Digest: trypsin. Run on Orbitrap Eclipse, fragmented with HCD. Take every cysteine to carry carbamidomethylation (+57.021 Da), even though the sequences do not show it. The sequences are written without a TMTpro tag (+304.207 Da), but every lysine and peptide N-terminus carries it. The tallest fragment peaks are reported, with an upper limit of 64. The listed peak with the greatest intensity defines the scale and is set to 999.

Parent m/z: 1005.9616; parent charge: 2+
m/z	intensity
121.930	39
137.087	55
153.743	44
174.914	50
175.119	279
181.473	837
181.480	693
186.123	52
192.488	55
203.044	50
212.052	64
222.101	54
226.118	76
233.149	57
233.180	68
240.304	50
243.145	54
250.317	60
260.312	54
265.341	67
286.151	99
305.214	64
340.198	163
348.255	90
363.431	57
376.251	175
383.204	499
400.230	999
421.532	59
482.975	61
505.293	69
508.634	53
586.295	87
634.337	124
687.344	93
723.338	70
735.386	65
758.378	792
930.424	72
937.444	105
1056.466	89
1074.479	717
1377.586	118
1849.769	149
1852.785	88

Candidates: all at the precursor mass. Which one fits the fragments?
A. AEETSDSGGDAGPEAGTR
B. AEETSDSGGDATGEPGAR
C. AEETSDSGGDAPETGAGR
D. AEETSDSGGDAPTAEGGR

The answer is B.

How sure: confident
Fragment assignments: y1+ (175.119), PGA internal (226.118), y3-NH3+ (286.151), tag ion (305.214), a1+ (348.255), b1+ (376.251), y4-NH3+ (383.204), y4+ (400.230), b2+ (505.293), y6+ (586.295), b3+ (634.337), y7+ (687.344), b4+ (735.386), y8+ (758.378), y10+ (930.424), b6+ (937.444), y12-H2O+ (1056.466), y12+ (1074.479), y15+ (1377.586)